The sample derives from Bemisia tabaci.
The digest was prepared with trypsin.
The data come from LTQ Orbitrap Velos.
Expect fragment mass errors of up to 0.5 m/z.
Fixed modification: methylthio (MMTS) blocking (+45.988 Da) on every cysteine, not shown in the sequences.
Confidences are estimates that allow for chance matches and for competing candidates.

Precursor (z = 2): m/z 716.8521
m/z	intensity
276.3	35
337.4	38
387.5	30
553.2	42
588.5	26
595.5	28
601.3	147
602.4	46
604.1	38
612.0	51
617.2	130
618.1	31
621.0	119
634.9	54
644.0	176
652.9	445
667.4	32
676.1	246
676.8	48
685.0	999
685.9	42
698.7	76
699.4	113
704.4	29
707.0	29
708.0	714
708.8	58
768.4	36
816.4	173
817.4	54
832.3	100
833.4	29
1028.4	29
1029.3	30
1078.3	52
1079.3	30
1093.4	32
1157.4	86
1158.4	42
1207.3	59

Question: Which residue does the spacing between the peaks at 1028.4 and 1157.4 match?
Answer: Observed 129.0, residue mass 129.0, matched to glutamate (E).

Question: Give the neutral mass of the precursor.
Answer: M = (m/z − 1.00728) × 2 = 1431.690 Da.

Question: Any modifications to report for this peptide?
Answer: Yep: oxidation on M4.

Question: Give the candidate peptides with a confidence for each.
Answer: KPEM(ox)DSKPVEEK
P(correct): 0.99

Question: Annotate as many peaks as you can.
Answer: 601.3 is y5, 602.4 is y5 iso1, 617.2 is b5, 618.1 is b5 iso1, 644.0 is b11^2 or y11-18^2, 652.9 is y11^2, 708.0 is p-18^2, 816.4 is y7, 817.4 is y7 iso1, 832.3 is b7, 833.4 is b7 iso1, 1028.4 is b9, 1078.3 is y9, 1079.3 is y9 iso1, 1157.4 is b10, 1158.4 is b10 iso1, 1207.3 is y10

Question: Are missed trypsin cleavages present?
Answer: Missed cleavages: none.

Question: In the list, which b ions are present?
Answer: b5, b7, b9 and b10.

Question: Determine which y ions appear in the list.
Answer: y5, y7, y9, y10 and y11.

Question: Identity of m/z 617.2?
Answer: At m/z 617.2: b5, corresponding to the first 5 residues (KPEMD), charge 1+.